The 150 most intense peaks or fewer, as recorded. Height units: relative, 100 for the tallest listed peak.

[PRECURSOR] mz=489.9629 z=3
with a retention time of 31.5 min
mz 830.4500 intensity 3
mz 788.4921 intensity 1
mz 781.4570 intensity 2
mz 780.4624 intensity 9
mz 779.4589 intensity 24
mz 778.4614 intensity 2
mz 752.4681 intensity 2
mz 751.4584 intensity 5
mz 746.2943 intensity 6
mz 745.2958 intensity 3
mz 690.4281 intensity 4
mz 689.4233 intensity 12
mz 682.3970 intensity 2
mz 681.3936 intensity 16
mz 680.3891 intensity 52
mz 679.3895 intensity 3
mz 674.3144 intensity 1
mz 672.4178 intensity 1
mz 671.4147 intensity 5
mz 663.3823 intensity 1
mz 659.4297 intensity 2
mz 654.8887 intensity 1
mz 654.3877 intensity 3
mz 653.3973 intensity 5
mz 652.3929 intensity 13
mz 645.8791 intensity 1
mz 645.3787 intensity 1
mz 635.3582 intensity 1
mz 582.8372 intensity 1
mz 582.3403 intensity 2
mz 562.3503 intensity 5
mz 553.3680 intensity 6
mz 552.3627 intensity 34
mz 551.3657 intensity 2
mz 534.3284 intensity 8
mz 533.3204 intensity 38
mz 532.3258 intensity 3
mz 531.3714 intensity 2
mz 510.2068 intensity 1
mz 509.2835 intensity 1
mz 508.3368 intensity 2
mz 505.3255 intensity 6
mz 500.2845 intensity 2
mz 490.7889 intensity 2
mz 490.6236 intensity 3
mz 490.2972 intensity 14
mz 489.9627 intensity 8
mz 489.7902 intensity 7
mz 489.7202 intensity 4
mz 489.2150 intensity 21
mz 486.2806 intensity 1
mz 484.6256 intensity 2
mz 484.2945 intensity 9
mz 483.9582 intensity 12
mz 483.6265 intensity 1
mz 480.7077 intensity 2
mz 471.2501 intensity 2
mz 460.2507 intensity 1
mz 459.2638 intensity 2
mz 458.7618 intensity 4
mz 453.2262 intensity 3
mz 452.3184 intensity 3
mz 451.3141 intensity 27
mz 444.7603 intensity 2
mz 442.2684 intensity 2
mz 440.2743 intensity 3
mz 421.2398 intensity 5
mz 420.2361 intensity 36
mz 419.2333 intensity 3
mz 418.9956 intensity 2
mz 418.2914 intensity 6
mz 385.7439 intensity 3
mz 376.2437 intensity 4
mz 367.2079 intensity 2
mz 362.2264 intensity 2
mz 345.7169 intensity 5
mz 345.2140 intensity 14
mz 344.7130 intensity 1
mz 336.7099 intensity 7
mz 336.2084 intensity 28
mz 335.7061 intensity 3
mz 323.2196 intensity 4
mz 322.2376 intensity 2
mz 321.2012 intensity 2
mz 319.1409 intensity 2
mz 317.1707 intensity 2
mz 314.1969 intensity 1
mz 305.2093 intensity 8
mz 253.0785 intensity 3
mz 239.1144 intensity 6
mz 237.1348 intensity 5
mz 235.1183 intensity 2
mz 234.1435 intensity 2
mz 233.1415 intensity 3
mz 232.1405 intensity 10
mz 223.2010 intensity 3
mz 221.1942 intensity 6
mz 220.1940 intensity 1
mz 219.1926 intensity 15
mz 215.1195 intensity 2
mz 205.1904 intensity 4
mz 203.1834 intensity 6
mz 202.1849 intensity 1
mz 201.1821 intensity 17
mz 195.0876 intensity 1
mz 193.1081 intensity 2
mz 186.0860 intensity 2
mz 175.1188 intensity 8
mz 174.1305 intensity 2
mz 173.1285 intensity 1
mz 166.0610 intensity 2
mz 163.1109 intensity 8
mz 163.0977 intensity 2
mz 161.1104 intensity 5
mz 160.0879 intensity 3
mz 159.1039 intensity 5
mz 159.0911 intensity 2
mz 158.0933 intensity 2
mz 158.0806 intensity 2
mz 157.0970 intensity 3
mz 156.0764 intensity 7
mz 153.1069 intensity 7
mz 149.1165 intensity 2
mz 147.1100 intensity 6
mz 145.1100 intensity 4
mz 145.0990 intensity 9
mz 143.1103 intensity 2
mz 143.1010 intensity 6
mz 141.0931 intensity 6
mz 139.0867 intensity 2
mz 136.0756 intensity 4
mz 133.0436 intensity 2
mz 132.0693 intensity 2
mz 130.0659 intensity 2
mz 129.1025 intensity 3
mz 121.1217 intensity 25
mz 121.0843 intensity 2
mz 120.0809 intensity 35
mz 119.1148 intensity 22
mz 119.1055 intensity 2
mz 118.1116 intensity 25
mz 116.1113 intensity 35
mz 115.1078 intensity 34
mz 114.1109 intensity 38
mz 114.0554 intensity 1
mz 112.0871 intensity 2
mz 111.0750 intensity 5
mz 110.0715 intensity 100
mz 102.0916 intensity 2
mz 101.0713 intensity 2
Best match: [iTRAQ8plex]-DLFVHTK[iTRAQ8plex]
Probability correct: 98%
Alternatives: none
Modifications: an iTRAQ 8-plex tag on the N-terminus and an iTRAQ 8-plex tag on K7
Chemical formula: C54[13C]14H110N16[15N]2O17
Theoretical neutral mass: 1466.8707 Da
Matched intensity: 65%
Backbone bonds with an ion: 6 of 6
Organism: Penaeus vannamei
Measured neutral mass: 1466.867 Da
Order not shown by the fragments: none
Assignments: 451.3141 (y1) | 552.3627 (y2) | 689.4233 (y3) | 345.2140 (y3++) | 788.4921 (y4) | 420.2361 (b1) | 533.3204 (b2) | 680.3891 (b3) | 779.4589 (b4) | 458.7618 (b5++) | 509.2835 (b6++) | 671.4147 (y3-H2O) | 336.2084 (y3-H2O++) | 385.7439 (y4-H2O++) | 500.2845 (b6-H2O++) | 505.3255 (a2) | 652.3929 (a3) | 751.4584 (a4) | 483.9582 (prec-H2O+++) | 489.9627 (prec+++) | 237.1348 (internal-VH) | 239.1144 (internal-HT) | 110.0715 (imm(H)) | 305.2093 (whole tag) | 114.1109 (reporter ion) | 115.1078 (reporter ion) | 116.1113 (reporter ion) | 118.1116 (reporter ion) | 119.1055 (reporter ion) | 119.1148 (reporter ion) | 121.1217 (reporter ion) | 111.0750 (imm(H) M+1) | 336.7099 (y3-H2O++ M+1) | 345.7169 (y3++ M+1) | 421.2398 (b1 M+1) | 452.3184 (y1 M+1) | 459.2638 (b5++ M+1) | 484.2945 (prec-H2O+++ M+1) | 484.6256 (prec-H2O+++ M+2) | 534.3284 (b2 M+1) | 553.3680 (y2 M+1) | 653.3973 (a3 M+1) | 672.4178 (y3-H2O M+1) | 681.3936 (b3 M+1) | 682.3970 (b3 M+2) | 690.4281 (y3 M+1) | 752.4681 (a4 M+1) | 780.4624 (b4 M+1)

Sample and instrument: The material is from Penaeus vannamei. Conditions of this sample: material: hepatopancreas; treatment: white spot syndrome virus infection; time: 12 h post infection. Cleaved with trypsin. Mass spectrometer: Q Exactive HF.